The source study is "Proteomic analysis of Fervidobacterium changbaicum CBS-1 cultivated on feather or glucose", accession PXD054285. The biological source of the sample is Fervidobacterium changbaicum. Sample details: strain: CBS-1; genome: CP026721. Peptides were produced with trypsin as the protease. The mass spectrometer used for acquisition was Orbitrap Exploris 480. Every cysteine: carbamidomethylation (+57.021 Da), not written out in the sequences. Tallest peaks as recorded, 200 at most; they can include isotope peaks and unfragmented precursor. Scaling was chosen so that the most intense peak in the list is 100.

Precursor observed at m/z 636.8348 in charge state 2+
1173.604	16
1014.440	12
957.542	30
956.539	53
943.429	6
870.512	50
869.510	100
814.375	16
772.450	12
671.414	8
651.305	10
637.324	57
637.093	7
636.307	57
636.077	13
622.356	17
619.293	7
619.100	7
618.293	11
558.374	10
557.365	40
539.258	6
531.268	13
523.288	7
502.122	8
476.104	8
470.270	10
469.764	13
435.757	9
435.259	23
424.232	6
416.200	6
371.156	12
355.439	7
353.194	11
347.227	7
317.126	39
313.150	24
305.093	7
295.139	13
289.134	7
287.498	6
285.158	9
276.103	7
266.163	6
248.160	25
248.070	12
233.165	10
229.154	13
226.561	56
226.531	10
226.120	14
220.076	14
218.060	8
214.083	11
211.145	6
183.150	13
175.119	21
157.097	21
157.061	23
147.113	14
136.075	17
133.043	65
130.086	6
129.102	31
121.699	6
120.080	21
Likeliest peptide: VGCSPTNPLVTK (prob. 0.99)
Modifications: only the fixed ones
Chemical formula: C54H93N15O18S
Intensity explained: 56%
Protein: Branched-chain amino acid ABC transporter substrate-binding protein (CBS1_07665, A0ABX5QSY0)
Position in protein: 113-124
Organism: Fervidobacterium changbaicum
Neutral mass: 1271.655 Da
Cleavage: one end was not made by the enzyme
Residues the ladder does not order: P8-L9
Peaks accounted for: 147.113 -> y1 | 248.160 -> y2 | 347.227 -> y3 | 557.365 -> y5 | 671.414 -> y6 | 772.450 -> y7 | 869.510 -> y8 | 435.259 -> y8++ | 956.539 -> y9 | 1173.604 -> y11 | 157.097 -> b2 | 317.126 -> b3 | 130.086 -> y1-NH3 | 469.764 -> y9-H2O++ | 129.102 -> a2 | 289.134 -> a3 | 183.150 -> PL-CO internal | 211.145 -> PL internal | 218.060 -> GC internal | 220.076 -> CS-CO internal | 248.070 -> CS internal | 295.139 -> PTN-H2O internal | 305.093 -> GCS internal | 313.150 -> PTN internal | 523.288 -> PTNPL internal | 622.356 -> PTNPLV internal | 133.043 -> C(cam) immonium | 435.757 -> y8++ iso1 | 870.512 -> y8 iso1 | 957.542 -> y9 iso1